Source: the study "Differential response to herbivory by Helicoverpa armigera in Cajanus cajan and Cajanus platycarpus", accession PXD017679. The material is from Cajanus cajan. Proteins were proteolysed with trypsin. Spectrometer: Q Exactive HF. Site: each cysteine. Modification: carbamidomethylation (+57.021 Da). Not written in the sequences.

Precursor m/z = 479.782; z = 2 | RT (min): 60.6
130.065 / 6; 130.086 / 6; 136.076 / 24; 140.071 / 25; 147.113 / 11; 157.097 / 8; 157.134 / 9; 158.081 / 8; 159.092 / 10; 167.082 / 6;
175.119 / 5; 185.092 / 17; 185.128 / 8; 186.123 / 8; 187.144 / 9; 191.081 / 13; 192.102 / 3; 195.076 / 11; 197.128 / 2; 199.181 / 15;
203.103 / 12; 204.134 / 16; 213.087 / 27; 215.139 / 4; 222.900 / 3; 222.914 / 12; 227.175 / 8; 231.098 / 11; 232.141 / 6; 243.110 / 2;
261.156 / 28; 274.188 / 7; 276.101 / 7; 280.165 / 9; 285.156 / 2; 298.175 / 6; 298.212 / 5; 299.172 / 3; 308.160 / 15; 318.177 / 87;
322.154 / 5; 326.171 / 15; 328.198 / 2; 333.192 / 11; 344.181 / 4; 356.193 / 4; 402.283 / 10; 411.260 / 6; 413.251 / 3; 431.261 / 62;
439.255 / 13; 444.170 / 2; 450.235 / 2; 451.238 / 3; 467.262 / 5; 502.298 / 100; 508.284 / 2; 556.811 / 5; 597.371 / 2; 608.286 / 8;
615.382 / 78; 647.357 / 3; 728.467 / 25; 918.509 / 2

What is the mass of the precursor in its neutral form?
Subtract 1.00728 from the m/z and multiply the result by 2: 957.549 Da.

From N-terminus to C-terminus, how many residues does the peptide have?
It has 10 residues.

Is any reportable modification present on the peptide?
The answer is no.

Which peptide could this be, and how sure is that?
  ETILALGGGK - 99%

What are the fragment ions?
ion	m/z
y_1-NH3	130.086
y_1	147.113
int(LA-CO)	157.134
int(LA)	185.128
y_2-H2O	186.123
int(TI-CO)	187.144
int(TI-H2O)	197.128
int(IL-CO)	199.181
a_2	203.103
y_2	204.134
b_2-H2O	213.087
int(TI)	215.139
int(IL)	227.175
b_2	231.098
y_3	261.156
int(LGGG)	285.156
int(ILA)	298.212
int(ALGG)	299.172
y_4	318.177
b_3-H2O	326.171
b_3	344.181
y_5	431.261
b_4-H2O	439.255
y_6	502.298
y_7	615.382
y_8	728.467

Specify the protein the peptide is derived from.
oligopeptidase A (KK1_012667, A0A151THA9), residues 820 to 829.